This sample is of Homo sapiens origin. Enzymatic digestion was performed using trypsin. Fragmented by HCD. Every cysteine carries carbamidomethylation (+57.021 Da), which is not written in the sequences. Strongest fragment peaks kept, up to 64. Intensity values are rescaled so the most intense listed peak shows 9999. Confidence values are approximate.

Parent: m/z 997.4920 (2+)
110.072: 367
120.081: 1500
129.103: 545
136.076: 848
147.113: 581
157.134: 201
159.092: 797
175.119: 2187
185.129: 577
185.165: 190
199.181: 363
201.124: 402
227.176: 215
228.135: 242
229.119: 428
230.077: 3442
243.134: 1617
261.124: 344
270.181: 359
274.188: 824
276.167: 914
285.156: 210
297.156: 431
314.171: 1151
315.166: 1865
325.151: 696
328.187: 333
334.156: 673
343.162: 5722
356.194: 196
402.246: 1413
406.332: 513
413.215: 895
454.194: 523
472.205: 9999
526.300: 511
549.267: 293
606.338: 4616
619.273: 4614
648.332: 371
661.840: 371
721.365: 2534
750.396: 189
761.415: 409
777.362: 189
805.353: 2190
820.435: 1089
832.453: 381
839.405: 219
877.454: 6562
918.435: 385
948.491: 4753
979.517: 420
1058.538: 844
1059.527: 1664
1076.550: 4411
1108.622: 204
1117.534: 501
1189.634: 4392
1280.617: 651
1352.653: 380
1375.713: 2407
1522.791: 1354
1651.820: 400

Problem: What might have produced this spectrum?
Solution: (carb)-DALEFWLQAGVDGFQVR
ID confidence: almost certain, 99%

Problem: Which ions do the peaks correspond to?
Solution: immonium F 120.081, internal AL-28 157.134, immonium W 159.092, y1 175.119, internal AL 185.129, internal QV 228.135, b2 230.077, internal LE 243.134, y2 274.188, internal ALE 314.171, a3 315.166, b3-18 325.151, internal FW 334.156, b3 343.162, internal QAGV 356.194, y3 402.246, b4-18 454.194, b4 472.205, y5 606.338, b5 619.273, y6 721.365, a6 777.362, b6 805.353, y7 820.435, y8 877.454, b7 918.435, y9 948.491, y10-18 1058.538, y10-17 1059.527, y10 1076.550, b9 1117.534, y11 1189.634, y12 1375.713, y13 1522.791, y14 1651.820